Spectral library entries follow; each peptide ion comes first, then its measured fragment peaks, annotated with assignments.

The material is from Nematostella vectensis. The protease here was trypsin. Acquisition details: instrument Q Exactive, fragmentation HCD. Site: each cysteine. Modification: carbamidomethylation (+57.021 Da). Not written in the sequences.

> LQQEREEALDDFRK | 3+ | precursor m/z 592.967
129.066	15
129.102	10 y1-H2O
130.065	4
130.086	3 y1-NH3
131.118	13
132.081	5
136.076	4
140.047	3
141.066	3
145.061	26
147.113	5 y1
158.092	3
159.092	3
162.087	16
169.061	4
175.119	17
186.088	13
187.087	7
200.139	7
201.087	3
208.097	3
212.103	4
216.098	4
225.123	7 b2-NH3
238.083	3
240.098	9
242.150	13 b2
243.110	5
245.124	4
255.108	6
257.125	4
260.139	19
269.124	3
271.103	4
273.119	18
288.134	13
290.146	4
295.104	7
299.133	7
311.135	5
312.131	7
313.113	3
322.188	7
330.141	10
335.149	15
338.147	5
355.068	6
356.156	11
359.170	4
366.141	17
383.166	9
384.150	12
387.166	4
392.664	5
397.212	4 y6++
401.177	9
437.214	4
450.282	23 y3
453.724	4
466.189	11
503.222	4
511.718	28
513.211	4
520.723	4
523.221	3
530.234	4
549.270	6
549.599	8
565.311	6 y4
580.234	13
581.301	5
581.621	5
583.740	15
620.226	4
637.254	85
639.253	4
654.267	6
680.338	12 y5
695.823	3 y11-NH3++
704.334	14 y11++
726.319	9
759.369	7 y12-H2O++
759.863	11 y12-NH3++
767.296	3
768.376	38 y12++
782.329	9
784.321	100
793.414	6 y6
823.893	9 y13-NH3++
832.401	11 y13++
855.359	28
864.457	4 y7
879.353	3
896.369	25
912.380	96
926.402	5
984.478	7 b8
1023.414	4
1075.582	3
1086.466	6
Match confidence: confident

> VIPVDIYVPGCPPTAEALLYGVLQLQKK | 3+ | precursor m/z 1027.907
213.160	2 b2
228.136	2
229.118	2 internal DI
239.150	1
254.487	2
266.078	7
275.208	2 y2
284.090	3
312.155	47 internal PVD
312.191	3
315.111	14 internal PGC
329.185	1
392.181	7 internal DIY
397.245	7
411.230	1
425.239	19 internal IPVD
446.142	2
475.223	2
491.253	3 internal VDIY
496.241	2 internal PPTAE
516.352	3 y4
524.306	8 b5
524.910	2
560.306	7
567.276	2 internal PPTAEA
588.303	23 internal PVDIY
590.317	2
593.266	1
610.266	2 internal PGCPPT
637.392	3 b6
658.359	2
659.376	6
669.361	2
687.369	27 internal PVDIYV
757.490	2 y6
786.441	11
800.455	2 b7
810.353	3
847.793	2
874.439	2
899.524	3 b8
910.431	2
913.579	9 y8
935.041	30 y17++
957.512	2
985.581	6
994.481	7
1010.553	2
1011.573	3
1015.566	2
1029.534	3
1043.567	2 y19++
1058.594	2
1076.639	11 y9
1083.585	2 y20-NH3++
1092.099	100 y20++
1107.551	3
1141.622	12 y21++
1189.744	5 y10
1190.722	2
1223.162	2 y22++
1223.658	6
1270.658	6
1271.181	3 y23-NH3++
1271.643	3
1336.690	2
1373.853	2 y12
1374.848	2 y12 13C
1427.687	2
1692.923	2
1772.037	2 y16
1773.024	3
1869.081	9 y17
1870.060	11
2183.242	2
3085.363	2
Match confidence: confident

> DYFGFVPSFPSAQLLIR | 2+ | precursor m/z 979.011
136.076	3 immonium Y
136.514	2
136.525	5
136.637	2
147.113	3
158.100	3
175.119	3 y1
185.092	1 internal PS
201.105	1
201.123	2
203.121	12
205.097	4 internal FG
217.100	1
229.119	2
231.116	8
246.181	2
251.102	5 a2
279.097	6 b2
283.144	3 internal YF-CO
304.165	2 internal GFV
307.144	2
311.138	3 internal YF
314.148	2
320.124	2
323.138	2
328.186	1
333.144	2
352.165	6 internal FGF
353.146	3
359.263	2
360.158	10
368.160	2 internal YFG
381.144	6
396.155	4
419.190	3 internal SFPS
421.186	2
423.239	2
426.165	4 b3
430.302	2
449.182	2
451.233	1 internal FGFV
459.227	4
467.189	2
470.206	2
480.212	2
483.187	13 b4
487.233	2
520.256	3
521.242	2
528.212	5
537.233	5
538.227	2
543.224	2
548.247	2
566.260	3
567.361	3
582.257	2
584.250	2
585.233	4
602.261	8 a5
614.856	5 y11++
630.256	12 b5
637.289	2
664.392	1 y12++
680.444	2
684.305	3
701.328	2 a6
729.326	4 b6
750.375	2
764.401	3
849.451	2
865.528	5
897.552	16 y8
936.565	5
950.491	1
1044.625	3 y9
1083.633	3
1109.531	2
1131.653	3 y10
1132.672	1
1182.613	3
1183.093	2
1208.591	2
1210.700	2 y11-H2O
1212.675	2
1228.705	100 y11
1239.157	2
1239.639	2
1289.177	2
1299.701	2
1307.666	4
1327.773	10 y12
1390.708	3
1391.689	1
1408.711	3
1474.851	2 y13
1527.797	5
1531.865	2 y14
1628.848	2
1727.901	2
Match confidence: confident

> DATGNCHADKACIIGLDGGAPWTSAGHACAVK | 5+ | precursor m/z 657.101
225.160	5
230.077	14 internal DGG
232.076	4 internal AC
242.114	5
244.166	7
246.128	7 internal CI-CO
246.182	4 y2
256.145	19 internal PW-CO
270.181	18
274.123	5 internal CI
284.140	28 internal PW
286.141	5 internal GLD
288.121	5 b3
301.115	6 internal DGGA
355.223	9
369.177	4
385.187	9 internal PWT
399.226	4 internal IGLD
422.875	5
424.258	4
428.877	64 y12+++
442.268	6
450.724	6 y9++
456.865	4
471.222	4
477.249	8 y4
494.561	6
501.247	24 y10++
520.228	5
522.808	13
525.258	6
543.274	5
544.232	7
548.287	11 y5
558.226	5
569.766	6
570.365	5
570.793	9
572.343	23
585.777	5 y11-NH3++
594.286	13 y11++
600.766	9
605.755	4
607.865	8
614.765	13
622.680	5
628.422	11
633.806	15 y12-H2O++
642.812	100 y12++
648.396	10
649.301	6
651.250	7 b12++
669.436	6
671.309	7
678.332	6 y13++
685.357	6 y6
693.803	6
698.797	4 b13-H2O++
699.810	9
706.839	6 y14++
707.338	7 y14++ 13C
707.806	6 b13++
708.298	6
709.436	14
735.349	21 y15++
736.332	7
742.367	24 y7
756.297	6
763.357	4
764.349	4 b14++
770.480	21
779.359	4
783.853	7 b15-H2O++
788.366	11
792.858	26 b15++
813.406	13 y8
813.869	7
814.382	11
816.496	9
849.899	4
855.386	6
877.915	12 y18++
897.910	4 b17-H2O++
898.891	5
900.431	28 y9
906.417	4
906.906	7 b17++
931.523	23
932.539	4
934.467	4 y19++
942.354	4 b9
955.425	4 b19-NH3++
963.920	9 b19++
1001.481	41 y10
1026.562	5
1044.609	20
1138.527	5
1143.688	5
1187.561	8 y11
1284.616	18 y12
Match confidence: confident

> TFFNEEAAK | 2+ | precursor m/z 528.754
74.061	10 a1
84.045	20 immonium E-H2O
84.081	19 immonium K-NH3
86.097	100
87.056	5 immonium N
88.040	1
97.932	2
101.071	19
102.055	10 immonium E
104.053	11
110.071	23
112.088	3
113.071	2
115.087	2
120.081	60 immonium F
128.107	1
129.066	3
129.093	2
129.102	34 y1-H2O
130.050	2
130.065	3
130.086	8 y1-NH3
133.043	5
136.076	23
142.122	3
143.118	2
147.113	13 y1
155.081	2
157.097	2
157.134	6
158.093	2
159.077	2
159.092	2
171.113	1
173.128	7
175.119	21
176.107	3
177.102	3
181.072	4
183.113	4
183.150	2
185.129	3
185.165	23
186.087	4
187.072	1
187.108	1
187.144	7
197.128	7
200.140	2 y2-H2O
201.123	16 y2-NH3
203.118	2
209.140	2
213.159	6
215.139	5
221.128	80 a2
226.081	2
227.102	2
229.118	2
235.109	4
244.092	4
244.165	5
249.123	13 b2
260.106	2
268.165	9
272.170	5
282.181	2
285.142	2
286.175	2
288.203	4
289.187	5 y3
300.154	2
301.187	2
329.182	3
364.153	6
385.256	1
418.230	1 y4
431.742	4
458.223	4
475.257	4
500.339	2
501.278	2
511.250	2
543.328	7
547.291	5
559.318	4
563.779	3
573.788	1
630.355	2
657.356	8
661.316	7 y6
682.365	3
684.377	1
686.834	26
727.297	2
759.402	5
775.425	2
808.385	16 y7
841.475	2
858.462	1
874.428	5
Match confidence: confident

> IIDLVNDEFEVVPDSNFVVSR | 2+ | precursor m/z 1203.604
175.119	2 y1
199.180	10 a2
201.123	2
204.086	6
213.087	1
227.175	8 b2
229.118	2
251.150	4
262.151	6 y2
264.098	5
278.153	4
328.114	10
342.202	47 b3
361.220	7 y3
373.186	2
383.172	1
391.236	4
411.167	15
427.291	5 a4
444.223	4
455.285	3 b4
457.156	10
460.286	2 y4
480.186	2
481.204	20
492.284	16
498.198	9
532.277	2
563.224	11
566.291	5
581.235	24
594.288	26
599.246	4
604.224	4
605.369	5
607.355	2 y5
609.304	24
694.318	20
706.415	4
712.329	6
715.250	4
722.389	5
733.269	11
734.260	2
752.353	2
777.353	2
793.447	4
795.367	34
804.338	2
808.430	19 y7
813.380	12
814.333	4
832.335	12
846.349	1
860.447	1
865.437	1
896.432	2
908.447	17
911.435	2
913.409	1
931.406	9
945.422	5
966.467	2
967.466	3 y17-H2O++
972.527	2
973.534	4
976.454	2
1003.486	2 y9-NH3
1020.509	100 y9
1020.729	2
1037.520	2
1038.506	2
1044.495	2
1058.509	2
1060.445	2
1074.467	2
1103.574	4
1119.579	36 y10
1159.561	2
1160.601	23
1168.569	2
1173.537	4
1185.587	7
1186.583	18
1187.554	6
1218.645	13 y11
1272.609	2
1286.623	2
1329.684	1 y12-H2O
1347.688	11 y12
1349.687	3
1386.690	1
1494.752	9 y13
1495.777	7
1503.785	2
1504.804	4
1623.793	5 y14
1667.856	1
1738.822	2 y15
1950.920	19
Match confidence: probable